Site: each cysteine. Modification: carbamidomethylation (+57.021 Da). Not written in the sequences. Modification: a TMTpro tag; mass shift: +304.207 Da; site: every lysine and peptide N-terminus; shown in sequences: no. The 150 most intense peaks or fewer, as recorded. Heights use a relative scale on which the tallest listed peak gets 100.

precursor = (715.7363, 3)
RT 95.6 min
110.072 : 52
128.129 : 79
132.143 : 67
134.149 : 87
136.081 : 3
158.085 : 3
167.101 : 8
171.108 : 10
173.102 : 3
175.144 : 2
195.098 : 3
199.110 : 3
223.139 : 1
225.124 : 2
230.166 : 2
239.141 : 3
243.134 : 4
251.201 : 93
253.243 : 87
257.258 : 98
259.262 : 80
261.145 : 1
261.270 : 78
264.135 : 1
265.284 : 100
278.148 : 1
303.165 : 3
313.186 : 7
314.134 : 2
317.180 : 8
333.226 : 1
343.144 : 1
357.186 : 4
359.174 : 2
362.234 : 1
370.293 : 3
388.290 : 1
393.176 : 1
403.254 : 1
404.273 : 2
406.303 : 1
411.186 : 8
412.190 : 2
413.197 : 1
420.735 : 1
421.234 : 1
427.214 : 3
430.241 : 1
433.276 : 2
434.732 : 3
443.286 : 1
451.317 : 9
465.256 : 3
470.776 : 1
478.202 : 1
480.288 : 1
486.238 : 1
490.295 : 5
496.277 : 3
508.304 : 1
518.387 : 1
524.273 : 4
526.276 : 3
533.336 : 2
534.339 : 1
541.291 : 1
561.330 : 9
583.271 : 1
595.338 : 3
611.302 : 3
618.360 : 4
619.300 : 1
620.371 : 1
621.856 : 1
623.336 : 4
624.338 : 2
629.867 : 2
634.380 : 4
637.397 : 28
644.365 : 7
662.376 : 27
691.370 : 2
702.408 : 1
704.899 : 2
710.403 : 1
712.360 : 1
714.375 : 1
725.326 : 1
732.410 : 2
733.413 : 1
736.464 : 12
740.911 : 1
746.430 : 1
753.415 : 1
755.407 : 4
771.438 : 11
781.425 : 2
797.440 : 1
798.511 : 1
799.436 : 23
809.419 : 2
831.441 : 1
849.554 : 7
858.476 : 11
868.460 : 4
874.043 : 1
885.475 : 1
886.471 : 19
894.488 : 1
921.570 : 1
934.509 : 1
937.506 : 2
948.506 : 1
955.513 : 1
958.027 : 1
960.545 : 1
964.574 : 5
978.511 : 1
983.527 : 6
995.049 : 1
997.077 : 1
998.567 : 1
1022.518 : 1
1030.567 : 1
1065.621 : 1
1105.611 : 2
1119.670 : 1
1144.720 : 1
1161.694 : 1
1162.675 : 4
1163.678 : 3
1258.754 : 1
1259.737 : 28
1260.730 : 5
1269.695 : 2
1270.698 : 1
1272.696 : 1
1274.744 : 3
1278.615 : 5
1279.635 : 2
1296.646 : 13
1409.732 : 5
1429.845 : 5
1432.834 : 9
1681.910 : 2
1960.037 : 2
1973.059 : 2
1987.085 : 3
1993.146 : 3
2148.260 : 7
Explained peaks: 451.317 -> y1+ +K; 637.397 -> y2+ +W; 736.464 -> y3+ +V; 849.554 -> y4+ +L; 964.574 -> y5+ +D; 1065.621 -> y6+ +T; 1162.675 -> y7+ +P; 1259.737 -> y8+ +P; 362.234 -> b1+ +G; 433.276 -> b2+ +A; 490.295 -> b3+ +G; 561.330 -> b4+ +A; 662.376 -> b5+ +T; 799.436 -> b6+ +H; 886.471 -> b7+ +S; 983.527 -> b8+ +P; 1296.646 -> b11+ +PTD; 1409.732 -> b12+ +L; 620.371 -> y2-NH3+; 621.856 -> y8-NH3++; 644.365 -> b5-H2O+; 781.425 -> b6-H2O+; 868.460 -> b7-H2O+; 434.732 -> b7-H2O++; 533.336 -> a4+; 634.380 -> a5+; 771.438 -> a6+; 858.476 -> a7+; 314.134 -> internal PTD; 411.186 -> internal PPTD; 427.214 -> internal PTDL; 524.273 -> internal PPTDL; 623.336 -> internal PPTDLV; 712.360 -> internal PTDLVW; 110.072 -> immonium H; 128.129 -> reporter; 132.143 -> reporter; 134.149 -> reporter; 412.190 -> internal PPTD iso1; 624.338 -> internal PPTDLV iso1; 1163.678 -> y7+ iso1; 1260.730 -> y8+ iso1
Proposed peptide: GAGATHSPPTDLVWK
Reliability: very strong
Competing matches: none
Precursor mass error: -0.2 ppm; Share of listed intensity explained: 43%; Bond coverage: 14 of 14; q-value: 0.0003; Neutral mass: 2144.187 Da; Peptide ends: one end was not made by the enzyme

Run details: Organism(s): Cricetulus griseus. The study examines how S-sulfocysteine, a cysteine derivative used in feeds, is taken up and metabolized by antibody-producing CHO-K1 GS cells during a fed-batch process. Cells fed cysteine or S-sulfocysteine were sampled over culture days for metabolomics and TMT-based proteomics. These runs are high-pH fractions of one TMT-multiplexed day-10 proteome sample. Recorded for this sample: run type: fraction series; strain: CHO-K1 GS; material: cells; extract: tryptic peptides, high pH reversed-phase fraction; fraction: fraction 3. Protease for the digest: trypsin. Instrument | timsTOF Pro.